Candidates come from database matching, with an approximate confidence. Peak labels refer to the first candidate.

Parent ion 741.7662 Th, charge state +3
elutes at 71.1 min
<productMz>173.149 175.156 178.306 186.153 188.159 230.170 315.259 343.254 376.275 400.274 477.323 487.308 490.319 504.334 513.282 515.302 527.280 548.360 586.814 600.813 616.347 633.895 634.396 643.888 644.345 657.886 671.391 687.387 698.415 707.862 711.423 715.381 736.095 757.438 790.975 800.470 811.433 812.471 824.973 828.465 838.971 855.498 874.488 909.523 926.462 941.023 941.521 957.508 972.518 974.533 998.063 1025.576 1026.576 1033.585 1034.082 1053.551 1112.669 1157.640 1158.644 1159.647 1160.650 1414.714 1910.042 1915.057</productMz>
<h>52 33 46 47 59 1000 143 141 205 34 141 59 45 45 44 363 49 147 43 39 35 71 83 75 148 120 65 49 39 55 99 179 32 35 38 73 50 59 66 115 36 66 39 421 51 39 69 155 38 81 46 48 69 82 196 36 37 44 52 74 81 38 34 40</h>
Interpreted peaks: 376.275 (y1 +K(+229.16)), 477.323 (y2 +T), 548.360 (y3 +A), 711.423 (y4 +Y), 812.471 (y5 +T), 909.523 (y6 +P), 633.895 (y7++ +K(+229.16)), 698.415 (y8++ +E), 941.023 (y13++), 343.254 (b1 +(+229.16)-I), 400.274 (b2 +G), 515.302 (b3 +D), 644.345 (b4 +E), 715.381 (b5 +A), 828.465 (b6 +I), 957.508 (b7 +E), 657.886 (b8++ +K(+229.16)), 315.259 (a1), 487.308 (a3), 616.347 (a4), 687.387 (a5), 800.470 (a6), 736.095 (parent-NH3+++), 230.170 (intact tag), 634.396 (y7++ isotope), 941.521 (y13++ isotope)
Plausible peptides:
* (+229.16)-IGDEAIEK(+229.16)PTYATK(+229.16), probability 0.99
Elemental formula: C92[13C]12H170N19[15N]3O30; Calculated mass: 2222.2767 Da; Mass error: +0.0 ppm; Intensity explained: 66%; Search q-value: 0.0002; Stretches of unproven order: none

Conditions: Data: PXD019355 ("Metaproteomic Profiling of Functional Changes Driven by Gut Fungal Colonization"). Sample source (organism): Mus musculus. The sample: material: jejunal tissue. Cleaved with trypsin. The instrument in this experiment was Orbitrap Fusion Lumos; ions were fragmented by HCD.